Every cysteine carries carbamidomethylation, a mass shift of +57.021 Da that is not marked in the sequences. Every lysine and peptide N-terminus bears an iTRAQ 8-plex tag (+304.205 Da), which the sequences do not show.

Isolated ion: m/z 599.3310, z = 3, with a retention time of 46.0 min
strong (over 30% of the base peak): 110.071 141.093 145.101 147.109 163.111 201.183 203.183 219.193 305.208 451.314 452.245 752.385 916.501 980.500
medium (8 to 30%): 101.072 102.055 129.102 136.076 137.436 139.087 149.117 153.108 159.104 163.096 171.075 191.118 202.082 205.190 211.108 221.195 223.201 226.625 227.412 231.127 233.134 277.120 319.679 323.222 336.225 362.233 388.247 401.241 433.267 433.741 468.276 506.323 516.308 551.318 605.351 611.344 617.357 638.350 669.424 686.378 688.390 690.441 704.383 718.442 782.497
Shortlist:
* M[Oxidation]VSNLDFAFK - confident, 99%
Modified residues: oxidation on M1
Theoretical neutral mass: 1794.9800 Da
Error: -4.9 ppm
Matched intensity: 23%
Bonds covered: 7 of 9
Assignments: y1 451.314, b1 452.245, b2 551.318, b3 638.350, y3 669.424, b4-CH4SO 688.390, b4 752.385, b6-CH4SO 916.501, b6 980.500

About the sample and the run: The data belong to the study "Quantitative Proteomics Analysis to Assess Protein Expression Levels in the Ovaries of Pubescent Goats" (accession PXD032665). organism=Capra hircus. Enzyme used for proteolysis: trypsin. For these measurements the instrument was Q Exactive HF.